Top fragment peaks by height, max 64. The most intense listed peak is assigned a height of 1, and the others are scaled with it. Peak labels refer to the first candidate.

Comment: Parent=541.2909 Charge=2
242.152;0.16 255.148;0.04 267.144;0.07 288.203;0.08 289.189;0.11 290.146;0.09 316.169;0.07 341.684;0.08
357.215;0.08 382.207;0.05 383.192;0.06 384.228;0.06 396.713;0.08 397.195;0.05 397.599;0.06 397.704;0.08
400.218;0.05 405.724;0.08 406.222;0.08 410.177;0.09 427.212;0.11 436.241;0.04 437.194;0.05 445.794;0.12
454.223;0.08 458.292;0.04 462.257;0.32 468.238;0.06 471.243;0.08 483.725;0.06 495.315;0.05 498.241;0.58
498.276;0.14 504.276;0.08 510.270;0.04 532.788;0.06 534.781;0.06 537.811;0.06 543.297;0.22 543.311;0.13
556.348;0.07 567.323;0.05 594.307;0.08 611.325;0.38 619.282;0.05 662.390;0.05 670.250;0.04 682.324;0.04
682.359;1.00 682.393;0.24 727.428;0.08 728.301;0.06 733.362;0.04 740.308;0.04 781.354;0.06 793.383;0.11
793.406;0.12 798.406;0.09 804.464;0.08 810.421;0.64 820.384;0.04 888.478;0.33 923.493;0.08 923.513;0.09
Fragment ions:
mz,ion
242.152,int LQ
290.146,y2
341.684,y6^2
382.207,b4-H2O
383.192,b4-NH3
396.713,y7-H2O^2
400.218,b4
410.177,y3-NH3
454.223,b5-NH3
462.257,y8^2
498.241,y4
611.325,y5
682.359,y6
810.421,y7
923.513,y8
Top hit: SALQALAHDR
Confidence: confident, 99%
Modified residues: none; Monoisotopic mass: 1080.5676 Da; Precursor mass error: -0.3 ppm; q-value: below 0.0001; Species: Brucella abortus

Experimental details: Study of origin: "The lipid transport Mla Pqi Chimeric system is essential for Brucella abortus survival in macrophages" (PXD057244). Taxon: Brucella abortus. Recorded for this sample: material: cell lysate; extract: Strep-tag affinity pull-down of MpcA (MagStrep XT beads). Digest: trypsin. Spectra from timsTOF Pro.